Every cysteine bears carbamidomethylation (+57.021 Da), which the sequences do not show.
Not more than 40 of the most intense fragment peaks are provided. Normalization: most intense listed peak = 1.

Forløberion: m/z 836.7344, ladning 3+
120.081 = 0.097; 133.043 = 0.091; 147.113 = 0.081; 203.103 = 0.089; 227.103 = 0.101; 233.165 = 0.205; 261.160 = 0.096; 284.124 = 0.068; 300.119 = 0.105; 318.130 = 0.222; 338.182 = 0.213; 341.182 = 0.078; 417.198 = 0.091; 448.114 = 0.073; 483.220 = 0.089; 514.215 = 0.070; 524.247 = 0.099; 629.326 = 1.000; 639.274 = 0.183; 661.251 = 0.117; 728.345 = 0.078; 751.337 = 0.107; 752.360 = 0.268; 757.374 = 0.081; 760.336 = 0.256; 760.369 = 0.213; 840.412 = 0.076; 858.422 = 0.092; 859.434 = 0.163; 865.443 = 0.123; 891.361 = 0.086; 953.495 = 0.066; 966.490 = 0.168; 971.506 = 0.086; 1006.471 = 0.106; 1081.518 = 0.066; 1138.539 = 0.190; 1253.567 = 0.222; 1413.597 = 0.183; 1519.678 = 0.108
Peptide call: TTDVTGSITLPEGTEM(ox)VMPGDNVK
Certainty: 0.90
Also possible: -
Modifications: oxidation on M16; Chemical formula: C104H174N26O41S2; Share of listed intensity explained: 56%; Bonds covered: 9 of 23; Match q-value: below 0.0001; Source protein: Elongation factor Tu (tuf, A0AA86DX87); Location: 340-363; Taxon: Sulfurospirillum multivorans; Observed mass: 2507.181 Da
Annotation:
120.081 = 0.097 = ?; 133.043 = 0.091 = ?; 147.113 = 0.081 = y1; 203.103 = 0.089 = b2; 227.103 = 0.101 = int PE; 233.165 = 0.205 = ?; 261.160 = 0.096 = ?; 284.124 = 0.068 = int PEG; 300.119 = 0.105 = b3-H2O; 318.130 = 0.222 = b3; 338.182 = 0.213 = ?; 341.182 = 0.078 = ?; 417.198 = 0.091 = b4; 448.114 = 0.073 = ?; 483.220 = 0.089 = int PGDNV; 514.215 = 0.070 = int PEGTE; 524.247 = 0.099 = ?; 629.326 = 1.000 = y6; 639.274 = 0.183 = ?; 661.251 = 0.117 = int PEGTEM(ox); 728.345 = 0.078 = y14-CH4SO^2; 751.337 = 0.107 = y14-H2O^2; 752.360 = 0.268 = ?; 757.374 = 0.081 = b8-H2O; 760.336 = 0.256 = y14^2; 760.369 = 0.213 = y7; 840.412 = 0.076 = ?; 858.422 = 0.092 = b9-H2O; 859.434 = 0.163 = y8; 865.443 = 0.123 = ?; 891.361 = 0.086 = ?; 953.495 = 0.066 = ?; 966.490 = 0.168 = ?; 971.506 = 0.086 = b10-H2O; 1006.471 = 0.106 = y9; 1081.518 = 0.066 = ?; 1138.539 = 0.190 = ?; 1253.567 = 0.222 = ?; 1413.597 = 0.183 = ?; 1519.678 = 0.108 = y14
Looks chimeric with: LFCDGDTIIDADYR, charge 2, m/z 837.38; its peaks: b2 261.160, y2 338.182, y4 524.247, y5 639.274, y6 752.360, y7 865.443, y8 966.490, y9 1081.518, y10 1138.539, y11 1253.567, y12 1413.597

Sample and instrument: The study covers Sulfurospirillum multivorans and Sulfurospirillum cavolei NBRC 109482. The sample: material: cells; extract: crude extract, short SDS gel cleanup. Cleaved with trypsin. The instrument was Orbitrap Fusion, and the fragmentation method was HCD.